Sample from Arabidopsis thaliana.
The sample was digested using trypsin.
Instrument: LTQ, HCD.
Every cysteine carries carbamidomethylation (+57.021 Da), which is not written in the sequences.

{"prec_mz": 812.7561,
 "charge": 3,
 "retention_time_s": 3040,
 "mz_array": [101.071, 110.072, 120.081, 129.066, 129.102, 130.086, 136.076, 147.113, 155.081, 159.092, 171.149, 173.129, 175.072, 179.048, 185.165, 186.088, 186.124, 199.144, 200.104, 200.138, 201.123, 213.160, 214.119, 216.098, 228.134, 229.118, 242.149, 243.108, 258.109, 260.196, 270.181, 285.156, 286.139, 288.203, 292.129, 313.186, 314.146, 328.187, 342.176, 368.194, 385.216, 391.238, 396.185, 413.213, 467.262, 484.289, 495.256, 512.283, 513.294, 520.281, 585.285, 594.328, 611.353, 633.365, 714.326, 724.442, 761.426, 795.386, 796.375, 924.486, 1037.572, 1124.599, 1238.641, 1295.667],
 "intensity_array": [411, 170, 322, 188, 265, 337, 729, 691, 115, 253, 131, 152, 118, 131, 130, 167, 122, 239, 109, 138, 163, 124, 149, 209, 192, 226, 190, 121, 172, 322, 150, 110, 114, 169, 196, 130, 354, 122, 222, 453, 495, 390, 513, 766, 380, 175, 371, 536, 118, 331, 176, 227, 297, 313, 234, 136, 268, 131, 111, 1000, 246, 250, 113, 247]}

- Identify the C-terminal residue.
  Lysine (K)

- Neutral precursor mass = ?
  Result 2435.246 Da; calc: (m/z − 1.00728) × 3.

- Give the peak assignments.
  m/z 147.113: y1 +K
m/z 260.196: y2 +I
m/z 391.238: y3 +M
m/z 520.281: y4 +E
m/z 633.365: y5 +L
m/z 761.426: y6 +Q
m/z 924.486: y7 +Y
m/z 1037.572: y8 +I
m/z 1124.599: y9 +S
m/z 1238.641: y10 +N
m/z 1295.667: y11 +G
m/z 129.066: b2 +AG
m/z 200.104: b3 +A
m/z 314.146: b4 +N
m/z 413.213: b5 +V
m/z 512.283: b6 +V
m/z 611.353: b7 +V
m/z 724.442: b8 +L
m/z 129.102: y1-H2O
m/z 130.086: y1-NH3
m/z 396.185: b5-NH3
m/z 495.256: b6-NH3
m/z 594.328: b7-NH3
m/z 101.071: a2
m/z 385.216: a5
m/z 484.289: a6
m/z 171.149: internal-VV-CO
m/z 173.129: internal-SI-CO
m/z 175.072: internal-SS
m/z 185.165: internal-VL-CO
m/z 186.088: internal-AN
m/z 186.124: internal-NV-CO
m/z 199.144: internal-VV
m/z 201.123: internal-SI
m/z 213.160: internal-VL
m/z 214.119: internal-NV
m/z 216.098: internal-SQ
m/z 229.118: internal-LD
m/z 242.149: internal-QL
m/z 243.108: internal-GAN
m/z 285.156: internal-ANV
m/z 292.129: internal-YQ
m/z 313.186: internal-NVV
m/z 328.187: internal-VLD
m/z 342.176: internal-GANV
m/z 136.076: imm Y

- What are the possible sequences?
  #1 AGANVVVLDSSQGNSIYQLEMIK, probability 0.99